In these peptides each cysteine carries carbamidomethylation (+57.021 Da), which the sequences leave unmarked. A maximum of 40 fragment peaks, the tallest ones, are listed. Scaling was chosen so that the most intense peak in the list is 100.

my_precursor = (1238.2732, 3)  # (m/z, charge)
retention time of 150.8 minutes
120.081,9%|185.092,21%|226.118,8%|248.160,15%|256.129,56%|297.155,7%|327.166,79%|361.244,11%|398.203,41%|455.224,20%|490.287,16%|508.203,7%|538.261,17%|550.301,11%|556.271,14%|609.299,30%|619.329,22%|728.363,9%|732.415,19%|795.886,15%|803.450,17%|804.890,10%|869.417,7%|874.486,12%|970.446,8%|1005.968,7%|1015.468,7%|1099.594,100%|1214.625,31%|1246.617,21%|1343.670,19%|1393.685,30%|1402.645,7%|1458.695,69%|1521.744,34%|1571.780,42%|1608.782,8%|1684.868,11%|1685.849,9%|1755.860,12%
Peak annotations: y2 248.160, y3 361.244, y4 490.287, y5 619.329, y6 732.415, y7 803.450, y8 874.486, y10 1099.594, y10²⁺ 550.301, y11 1214.625, y12 1343.670, y13 1458.695, y14 1571.780, y15 1684.868, b2 185.092, b3 256.129, b4 327.166, b5 398.203, b6 455.224, b7 556.271, b9 728.363, b13 1246.617, b14 1393.685, b15 1521.744, b16 1608.782, b16²⁺ 804.890, b7-H2O 538.261, b8-H2O 609.299, b16-H2O²⁺ 795.886, b17-H2O²⁺ 869.417, b19-H2O²⁺ 970.446, b20-H2O²⁺ 1005.968, internal-PQ 226.118, internal-PQA 297.155, imm F 120.081
Likeliest peptide: (+42.01)-AAAAAGTATSQRFFQSFSDALIDEDPQAALEELTK, probability 99%
Theoretical neutral mass: 3711.7904 Da
Mass error: +2.0 ppm
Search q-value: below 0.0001
Observed mass: 3711.798 Da
Residues whose order the peaks leave open: A1-A2, A8-T9, S10-F13, F17-A20, P26-Q27, T34-K35

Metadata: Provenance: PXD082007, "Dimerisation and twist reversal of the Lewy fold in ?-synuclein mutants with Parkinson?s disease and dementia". The specimen is from Homo sapiens. Experimental condition: material: brain; extract: sarkosyl-insoluble fraction; clinical group: Parkinson's disease; method: label-free LC-MS/MS, Q Exactive Plus. Proteolytic enzyme: trypsin. Peptide fragmentation: HCD.